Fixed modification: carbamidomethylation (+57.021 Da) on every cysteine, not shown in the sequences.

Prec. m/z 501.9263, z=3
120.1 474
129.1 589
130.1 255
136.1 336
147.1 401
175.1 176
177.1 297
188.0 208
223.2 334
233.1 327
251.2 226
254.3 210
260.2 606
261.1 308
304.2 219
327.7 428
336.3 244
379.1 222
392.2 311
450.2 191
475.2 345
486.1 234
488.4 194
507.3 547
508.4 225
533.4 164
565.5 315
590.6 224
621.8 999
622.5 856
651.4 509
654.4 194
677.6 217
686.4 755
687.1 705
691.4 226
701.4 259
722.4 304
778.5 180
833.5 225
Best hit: HLQAGM(ox)QAYIDIK
Conf.: 99%
Could also be: none in contention
PTMs: oxidation on M6
Calculated mass: 1502.7551 Da
Precursor mass error: +1.3 ppm
Share of listed intensity explained: 45%
Cleavages seen: 11 of 12
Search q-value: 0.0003
From protein: Coagulation factor V (F5, P12259)
Organism: Homo sapiens
Residues the ladder does not order: H1-L2
Matched peaks: 129.1 y(1)-H2O | 136.1 immonium Y | 147.1 y(1) | 188.0 y(3)++ | 223.2 a(2) | 251.2 b(2) | 254.3 b(5)++ | 260.2 y(2) | 327.7 b(6)++ | 379.1 b(3) | 450.2 b(4) | 488.4 y(4) | 507.3 b(5) | 508.4 b(5) iso1 | 565.5 b(10)++ | 651.4 y(5) | 654.4 b(6) | 722.4 y(6) | 833.5 y(7)-NH3

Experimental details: The sample is from Homo sapiens. Recorded for this sample: material: neuron-derived exosomes from blood plasma; clinical group: Parkinson disease; extract: L1CAM immunocapture, S-trap tryptic digest. Proteolytic enzyme: trypsin. The measurements used Orbitrap Fusion as the mass spectrometer and HCD for fragmentation. MS2 resolution: low (0.5 m/z tolerance).